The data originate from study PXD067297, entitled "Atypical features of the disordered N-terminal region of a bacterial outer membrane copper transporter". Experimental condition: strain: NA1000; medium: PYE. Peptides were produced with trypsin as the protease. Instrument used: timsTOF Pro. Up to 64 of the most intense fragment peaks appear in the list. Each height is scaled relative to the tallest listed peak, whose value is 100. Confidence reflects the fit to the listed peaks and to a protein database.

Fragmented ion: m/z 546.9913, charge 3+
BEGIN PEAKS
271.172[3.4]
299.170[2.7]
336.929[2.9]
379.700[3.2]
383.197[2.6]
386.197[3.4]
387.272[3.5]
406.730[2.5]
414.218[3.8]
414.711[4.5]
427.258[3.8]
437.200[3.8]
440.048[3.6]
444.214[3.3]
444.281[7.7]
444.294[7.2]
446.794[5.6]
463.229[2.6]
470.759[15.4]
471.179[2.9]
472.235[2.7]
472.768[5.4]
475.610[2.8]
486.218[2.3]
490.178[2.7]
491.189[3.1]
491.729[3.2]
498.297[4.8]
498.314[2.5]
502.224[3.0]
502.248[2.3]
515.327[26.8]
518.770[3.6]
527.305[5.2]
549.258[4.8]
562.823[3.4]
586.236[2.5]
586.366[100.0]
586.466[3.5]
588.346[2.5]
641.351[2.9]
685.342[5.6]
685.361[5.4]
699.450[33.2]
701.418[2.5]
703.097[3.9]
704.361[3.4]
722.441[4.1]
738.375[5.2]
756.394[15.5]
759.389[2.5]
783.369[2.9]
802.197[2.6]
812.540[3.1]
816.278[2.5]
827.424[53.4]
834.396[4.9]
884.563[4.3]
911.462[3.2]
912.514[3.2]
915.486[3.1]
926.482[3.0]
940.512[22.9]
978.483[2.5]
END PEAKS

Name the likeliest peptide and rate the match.
- KGAELDAAALIAAGVIR - 0.99

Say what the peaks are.
586.366 y6; 827.424 b9; 699.450 y7; 515.327 y5; 940.512 b10; 756.394 b8; 470.759 b10 2+; 444.294 y4; 685.361 b7; 738.375 b8-H2O; 527.305 b11 2+; 498.297 y5-NH3; 414.218 b9 2+; 427.258 y4-NH3; 387.272 y3; 271.172 y2-NH3; 386.197 b4; 562.823 b12 2+; 912.514 a10; 812.540 y8; 299.170 internal AAGV

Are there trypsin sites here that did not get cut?
After K1; 1 in total.